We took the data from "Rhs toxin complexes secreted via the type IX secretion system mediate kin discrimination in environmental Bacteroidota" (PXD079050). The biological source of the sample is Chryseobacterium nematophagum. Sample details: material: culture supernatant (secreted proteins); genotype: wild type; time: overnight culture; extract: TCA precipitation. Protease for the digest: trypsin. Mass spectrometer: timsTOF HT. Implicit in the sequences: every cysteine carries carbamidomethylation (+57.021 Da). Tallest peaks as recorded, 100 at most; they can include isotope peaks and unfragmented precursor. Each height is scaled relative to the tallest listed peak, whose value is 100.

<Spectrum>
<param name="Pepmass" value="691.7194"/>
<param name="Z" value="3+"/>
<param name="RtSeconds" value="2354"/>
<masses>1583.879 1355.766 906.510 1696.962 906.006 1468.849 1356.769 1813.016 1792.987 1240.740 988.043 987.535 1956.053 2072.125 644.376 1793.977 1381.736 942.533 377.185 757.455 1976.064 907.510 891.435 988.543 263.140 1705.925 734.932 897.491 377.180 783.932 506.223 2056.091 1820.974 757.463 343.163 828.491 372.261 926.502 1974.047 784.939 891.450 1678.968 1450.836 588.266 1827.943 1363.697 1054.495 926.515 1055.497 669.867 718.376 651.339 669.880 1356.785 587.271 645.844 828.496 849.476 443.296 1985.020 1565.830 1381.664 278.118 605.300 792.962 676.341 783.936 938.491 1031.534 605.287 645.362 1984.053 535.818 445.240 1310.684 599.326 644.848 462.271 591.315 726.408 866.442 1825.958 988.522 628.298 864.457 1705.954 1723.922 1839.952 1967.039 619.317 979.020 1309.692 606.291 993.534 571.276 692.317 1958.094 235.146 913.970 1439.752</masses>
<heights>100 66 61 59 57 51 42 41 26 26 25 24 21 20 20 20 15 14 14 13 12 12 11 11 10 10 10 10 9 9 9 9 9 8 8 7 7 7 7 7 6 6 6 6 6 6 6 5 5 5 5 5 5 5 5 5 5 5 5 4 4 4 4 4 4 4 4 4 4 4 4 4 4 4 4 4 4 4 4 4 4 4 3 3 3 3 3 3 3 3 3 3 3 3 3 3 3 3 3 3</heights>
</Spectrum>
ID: VYNLDIN(+0.98)GLKNALSNAPKK (99%)
Calculated mass: 2072.1266 Da
Precursor mass error: +4.7 ppm
Cleavages seen: 14 of 18
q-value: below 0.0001
Neutral mass: 2072.136 Da
Order taken from the database: G8-L9, S14-N15, P17-K19
Marked peaks: 372.26: y3, 443.30: y4, 644.38: y6, 757.46: y7, 828.50: y8, 942.53: y9, 535.82: y10++, 1240.74: y12, 1355.77: y13, 1468.85: y14, 734.93: y14++, 1583.88: y15, 1696.96: y16, 906.01: y17++, 1974.05: y18, 987.54: y18++, 263.14: b2, 377.18: b3, 605.29: b5, 718.38: b6, 669.87: y13-NH3++, 1450.84: y14-H2O, 726.41: y14-NH3++, 783.93: y15-NH3++, 1678.97: y16-H2O, 1792.99: y17-H2O, 897.49: y17-NH3++, 1956.05: y18-H2O, 979.02: y18-NH3++, 588.27: b5-NH3, 891.45: b17-NH3++, 235.15: a2, 343.16: NLD internal, 506.22: YNLD internal, 906.51: y17++ M+1, 988.04: y18++ M+1, 988.54: y18++ M+2, 1356.77: y13 M+1, 1793.98: y17-H2O M+1